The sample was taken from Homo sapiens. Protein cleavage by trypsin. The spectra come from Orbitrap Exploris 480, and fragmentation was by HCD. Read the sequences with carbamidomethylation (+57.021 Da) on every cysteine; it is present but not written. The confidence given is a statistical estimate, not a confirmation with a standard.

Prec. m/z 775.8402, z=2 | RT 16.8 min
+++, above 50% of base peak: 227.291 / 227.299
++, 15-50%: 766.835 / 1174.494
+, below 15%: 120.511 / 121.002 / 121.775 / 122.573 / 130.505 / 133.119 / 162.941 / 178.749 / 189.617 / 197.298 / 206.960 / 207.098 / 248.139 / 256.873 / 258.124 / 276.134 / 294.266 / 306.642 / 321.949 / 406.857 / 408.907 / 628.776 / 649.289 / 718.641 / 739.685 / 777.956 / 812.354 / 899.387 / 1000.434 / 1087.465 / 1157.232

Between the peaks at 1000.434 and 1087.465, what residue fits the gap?
It works out to 87.031, which fits serine (S) (residue mass 87.032).

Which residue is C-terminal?
It is threonine (T).

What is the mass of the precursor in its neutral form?
By the relation M = (m/z − 1.00728) × 2, M is 1549.666 Da.

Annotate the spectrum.
mz,ion
766.84,parent-H2O(2+)
1174.49,y11
899.39,y8
248.14,a2
258.12,b2-H2O
1000.43,y9
649.29,y6
812.35,y7
1087.47,y10
276.13,b2
207.10,y2

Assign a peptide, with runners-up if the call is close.
QFTSSTSYNRGDST [99%]

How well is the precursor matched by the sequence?
Theoretical m/z = 775.8395, thus error = +0.9 ppm.

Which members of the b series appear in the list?
b2.